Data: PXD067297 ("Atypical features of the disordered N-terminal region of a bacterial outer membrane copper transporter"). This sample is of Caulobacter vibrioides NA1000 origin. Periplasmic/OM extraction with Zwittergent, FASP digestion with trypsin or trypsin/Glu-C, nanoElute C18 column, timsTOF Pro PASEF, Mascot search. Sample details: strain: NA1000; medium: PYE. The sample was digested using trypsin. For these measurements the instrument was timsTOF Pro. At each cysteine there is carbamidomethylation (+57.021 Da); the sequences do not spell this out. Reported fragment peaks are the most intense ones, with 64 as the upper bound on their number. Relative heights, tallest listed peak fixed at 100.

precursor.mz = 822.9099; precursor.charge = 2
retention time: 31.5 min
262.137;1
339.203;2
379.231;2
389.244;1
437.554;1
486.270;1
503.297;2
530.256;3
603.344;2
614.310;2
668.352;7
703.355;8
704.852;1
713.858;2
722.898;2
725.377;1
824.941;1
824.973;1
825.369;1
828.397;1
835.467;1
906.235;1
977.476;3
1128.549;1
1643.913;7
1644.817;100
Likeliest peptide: AFAQLHGGEMVIESR - high
Modified residues: none
Chemical formula: C71H113N21O22S
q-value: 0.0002
Protein: Histidine protein kinase DivJ (divJ, Q03228)
Position in protein: 524-538
Protein's organism: Caulobacter vibrioides
Measured neutral mass: 1643.805 Da
Fragment assignments: {"603.344": "y5", "977.476": "y9", "614.310": "y11^2", "713.858": "y13^2", "668.352": "b6", "725.377": "b7", "486.270": "y4-H2O", "704.852": "y13-H2O^2", "1644.817": "prec"}